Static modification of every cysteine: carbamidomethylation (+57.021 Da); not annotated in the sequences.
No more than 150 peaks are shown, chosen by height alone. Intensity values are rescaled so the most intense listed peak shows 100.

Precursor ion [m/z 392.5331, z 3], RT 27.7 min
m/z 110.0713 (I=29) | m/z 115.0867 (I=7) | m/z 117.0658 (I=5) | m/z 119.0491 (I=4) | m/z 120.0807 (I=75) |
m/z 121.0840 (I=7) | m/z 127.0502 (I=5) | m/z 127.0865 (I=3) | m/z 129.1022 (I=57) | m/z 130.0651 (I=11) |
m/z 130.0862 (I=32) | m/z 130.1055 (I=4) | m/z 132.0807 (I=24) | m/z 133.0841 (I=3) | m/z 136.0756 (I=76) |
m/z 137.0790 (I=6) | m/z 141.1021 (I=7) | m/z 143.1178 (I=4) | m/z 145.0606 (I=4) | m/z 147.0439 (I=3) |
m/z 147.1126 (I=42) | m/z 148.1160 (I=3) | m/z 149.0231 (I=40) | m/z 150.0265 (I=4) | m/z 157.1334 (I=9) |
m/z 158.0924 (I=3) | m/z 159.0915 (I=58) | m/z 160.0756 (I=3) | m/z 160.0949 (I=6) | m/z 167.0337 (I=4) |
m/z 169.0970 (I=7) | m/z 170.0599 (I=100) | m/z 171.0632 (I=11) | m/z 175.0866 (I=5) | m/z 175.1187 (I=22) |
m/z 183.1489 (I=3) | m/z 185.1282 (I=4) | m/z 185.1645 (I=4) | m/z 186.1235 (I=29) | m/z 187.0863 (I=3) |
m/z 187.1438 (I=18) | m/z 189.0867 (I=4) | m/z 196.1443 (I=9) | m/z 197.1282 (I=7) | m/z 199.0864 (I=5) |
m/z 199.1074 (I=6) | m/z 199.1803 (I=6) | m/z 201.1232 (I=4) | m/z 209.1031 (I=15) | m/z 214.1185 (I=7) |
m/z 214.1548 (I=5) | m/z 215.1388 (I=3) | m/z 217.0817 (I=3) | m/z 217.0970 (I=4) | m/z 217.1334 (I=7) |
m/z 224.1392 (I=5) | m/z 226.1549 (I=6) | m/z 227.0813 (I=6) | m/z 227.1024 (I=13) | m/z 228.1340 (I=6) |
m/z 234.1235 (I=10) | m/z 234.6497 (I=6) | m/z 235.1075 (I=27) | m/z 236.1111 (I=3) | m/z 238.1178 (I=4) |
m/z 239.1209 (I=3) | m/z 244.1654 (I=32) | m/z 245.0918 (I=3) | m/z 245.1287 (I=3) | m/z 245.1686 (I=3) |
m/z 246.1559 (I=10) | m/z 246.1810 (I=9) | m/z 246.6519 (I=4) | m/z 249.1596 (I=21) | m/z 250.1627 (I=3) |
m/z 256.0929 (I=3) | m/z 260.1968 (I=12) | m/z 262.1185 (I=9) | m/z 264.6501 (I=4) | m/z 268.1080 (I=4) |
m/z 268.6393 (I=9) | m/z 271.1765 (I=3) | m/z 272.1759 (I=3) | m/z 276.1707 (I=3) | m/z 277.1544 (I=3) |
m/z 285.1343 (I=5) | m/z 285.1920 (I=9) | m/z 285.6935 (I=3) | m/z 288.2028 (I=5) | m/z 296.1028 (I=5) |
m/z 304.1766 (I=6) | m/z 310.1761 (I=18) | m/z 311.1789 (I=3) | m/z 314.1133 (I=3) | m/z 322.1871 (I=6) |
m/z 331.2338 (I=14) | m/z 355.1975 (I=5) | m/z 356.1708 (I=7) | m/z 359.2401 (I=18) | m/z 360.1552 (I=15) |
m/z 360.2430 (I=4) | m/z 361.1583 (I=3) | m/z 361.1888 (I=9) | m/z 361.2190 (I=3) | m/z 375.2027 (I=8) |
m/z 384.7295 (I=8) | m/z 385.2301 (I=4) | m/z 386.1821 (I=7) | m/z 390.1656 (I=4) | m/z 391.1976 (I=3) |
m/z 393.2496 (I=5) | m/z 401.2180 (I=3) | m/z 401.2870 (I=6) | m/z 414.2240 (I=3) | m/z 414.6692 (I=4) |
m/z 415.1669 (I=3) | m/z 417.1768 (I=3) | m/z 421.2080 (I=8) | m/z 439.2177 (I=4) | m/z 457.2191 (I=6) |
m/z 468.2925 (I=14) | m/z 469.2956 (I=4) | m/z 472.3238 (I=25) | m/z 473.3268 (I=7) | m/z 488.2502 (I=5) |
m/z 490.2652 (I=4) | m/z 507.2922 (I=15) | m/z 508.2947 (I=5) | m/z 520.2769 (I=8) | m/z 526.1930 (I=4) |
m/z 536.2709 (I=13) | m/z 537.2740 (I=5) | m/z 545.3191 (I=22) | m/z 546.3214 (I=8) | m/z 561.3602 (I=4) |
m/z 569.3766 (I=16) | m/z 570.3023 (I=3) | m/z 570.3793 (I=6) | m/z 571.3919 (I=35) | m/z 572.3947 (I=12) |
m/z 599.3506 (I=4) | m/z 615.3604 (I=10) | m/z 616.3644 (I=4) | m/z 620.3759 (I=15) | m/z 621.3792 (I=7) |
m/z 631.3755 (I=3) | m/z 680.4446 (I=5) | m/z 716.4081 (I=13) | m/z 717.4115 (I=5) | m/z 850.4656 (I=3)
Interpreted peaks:
mz,ion
147.11,y1+
260.20,y2+
331.23,y3+
468.29,y4+
234.65,y4++
615.36,y5+
716.41,y6+
129.10,y1-H2O+
130.09,y1-NH3+
414.22,y7-H2O++
322.19,internal-HAL
356.17,internal-FHA
386.18,internal-TFH
457.22,internal-TFHA
110.07,immonium H
120.08,immonium F
159.09,immonium W
121.08,immonium F isotope
130.11,y1-H2O+ isotope
148.12,y1+ isotope
160.09,immonium W isotope
469.30,y4+ isotope
616.36,y5+ isotope
717.41,y6+ isotope
Best match: WGSETFHALK - near certain
Mods: none
Precursor error: +0.3 ppm
Bonds covered: 6 of 9
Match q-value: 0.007
Observed mass: 1174.577 Da
Residues the ladder does not order: W1-E4

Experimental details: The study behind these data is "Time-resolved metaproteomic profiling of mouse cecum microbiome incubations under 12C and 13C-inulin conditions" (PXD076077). The digesting enzyme was trypsin. Recorded with HCD fragmentation (instrument: Orbitrap Fusion).